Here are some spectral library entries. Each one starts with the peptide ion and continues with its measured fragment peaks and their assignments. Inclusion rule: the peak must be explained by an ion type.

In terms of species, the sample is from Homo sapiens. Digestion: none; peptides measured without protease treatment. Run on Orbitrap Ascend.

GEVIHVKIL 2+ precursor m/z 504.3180
110.071 | 41 = H immonium
159.077 | 34 = a2
187.072 | 23 = b2
245.186 | 24 = y2
286.140 | 33 = b3
350.219 | 36 = VIH internal
438.769 | 31 = b8 2+
536.283 | 29 = b5
609.409 | 58 = y5
635.354 | 64 = b6
722.492 | 28 = y6
763.448 | 43 = b7
1007.624 | 100 = precursor
Certainty: 0.99

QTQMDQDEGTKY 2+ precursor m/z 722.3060
136.076 | 13 = Y immonium
212.103 | 20 = b2-H2O
230.114 | 14 = b2
310.177 | 38 = y2
341.146 | 39 = b3-NH3
468.246 | 18 = y4
586.233 | 15 = b5-H2O
597.286 | 19 = y5
712.317 | 22 = y6
823.355 | 24 = y7-NH3
840.369 | 24 = y7
955.403 | 74 = y8
1086.446 | 100 = y9
1117.414 | 19 = b10-NH3
Certainty: 0.99

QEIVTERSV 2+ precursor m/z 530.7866
230.114 | 11 = a2
240.098 | 20 = b2-H2O
241.082 | 10 = b2-NH3
258.109 | 10 = b2
353.182 | 6 = b3-H2O
354.167 | 7 = b3-NH3
490.264 | 10 = y4
521.777 | 100 = precursor-H2O 2+
591.310 | 58 = y5
690.378 | 42 = y6
803.459 | 48 = y7
932.503 | 5 = y8
Certainty: 0.99

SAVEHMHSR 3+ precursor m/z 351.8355
110.071 | 25 = H immonium
131.082 | 39 = a2
159.077 | 5 = b2
175.119 | 11 = y1
201.123 | 9 = VE-CO internal
225.099 | 2 = HS internal
229.118 | 2 = VE internal
239.114 | 2 = EH-CO internal
241.111 | 3 = HM-CO internal
249.098 | 16 = EH-H2O internal
262.151 | 12 = y2
267.109 | 8 = EH internal
269.107 | 11 = HM internal
348.168 | 2 = VEH-H2O internal
366.177 | 8 = VEH internal
381.199 | 2 = y3-H2O
382.184 | 3 = y3-NH3
399.211 | 36 = y3
483.733 | 5 = y8 2+
513.224 | 2 = y4-NH3
530.251 | 63 = y4
649.297 | 3 = y5-H2O
667.310 | 100 = y5
778.342 | 41 = y6-H2O
796.353 | 36 = y6
895.421 | 22 = y7
Certainty: 0.99

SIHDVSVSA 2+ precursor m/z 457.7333
110.071 | 11 = H immonium
159.076 | 17 = y2-H2O
177.087 | 100 = y2
183.113 | 26 = b2-H2O
253.093 | 16 = HD internal
338.183 | 15 = b3
453.209 | 47 = b4
552.278 | 45 = b5
621.299 | 92 = b6-H2O
639.309 | 46 = b6
720.368 | 58 = b7-H2O
738.376 | 22 = b7
Certainty: 0.99